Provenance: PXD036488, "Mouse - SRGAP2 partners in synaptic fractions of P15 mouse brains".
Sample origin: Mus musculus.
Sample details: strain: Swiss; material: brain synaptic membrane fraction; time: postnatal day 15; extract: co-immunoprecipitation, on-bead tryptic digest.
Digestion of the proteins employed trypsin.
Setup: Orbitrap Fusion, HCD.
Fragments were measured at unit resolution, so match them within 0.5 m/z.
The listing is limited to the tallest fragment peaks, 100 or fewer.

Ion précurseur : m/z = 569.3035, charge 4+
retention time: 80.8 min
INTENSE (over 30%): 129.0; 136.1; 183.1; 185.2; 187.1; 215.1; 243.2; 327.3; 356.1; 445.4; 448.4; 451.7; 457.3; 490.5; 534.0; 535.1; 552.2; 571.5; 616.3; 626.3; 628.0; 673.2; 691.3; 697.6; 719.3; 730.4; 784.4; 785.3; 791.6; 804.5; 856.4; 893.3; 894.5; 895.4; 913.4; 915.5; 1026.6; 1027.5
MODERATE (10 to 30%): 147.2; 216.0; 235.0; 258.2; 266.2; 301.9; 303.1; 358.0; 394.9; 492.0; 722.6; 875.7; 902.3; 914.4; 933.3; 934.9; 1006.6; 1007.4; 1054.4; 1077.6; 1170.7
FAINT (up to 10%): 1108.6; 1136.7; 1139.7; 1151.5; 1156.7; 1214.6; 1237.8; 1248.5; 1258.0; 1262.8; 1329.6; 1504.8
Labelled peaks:
147.2 y_1
534.0 y_5
697.6 y_6
784.4 y_7
913.4 y_8
457.3 y_8++
1026.6 y_9
1139.7 y_10
691.3 y_12++
730.4 b_6
893.3 b_7
1006.6 b_8
1248.5 b_10
129.0 y_1-H2O
136.1 imm(Y)
785.3 y_7 M+1
Candidate sequences: {"LKDFEPYLEILESYSTKAK": "99%"}
Molecular formula: C106H164N22O33; Precursor error: +0.8 ppm; Share of listed intensity explained: 30%; Backbone bonds with an ion: 10 of 18; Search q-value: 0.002; Protein: Sphingosine-1-phosphate lyase 1 (Sgpl1, Q8R0X7); Species: Mus musculus; Precursor neutral mass: 2273.185 Da; Stretches of unproven order: L1-P6, S15-A18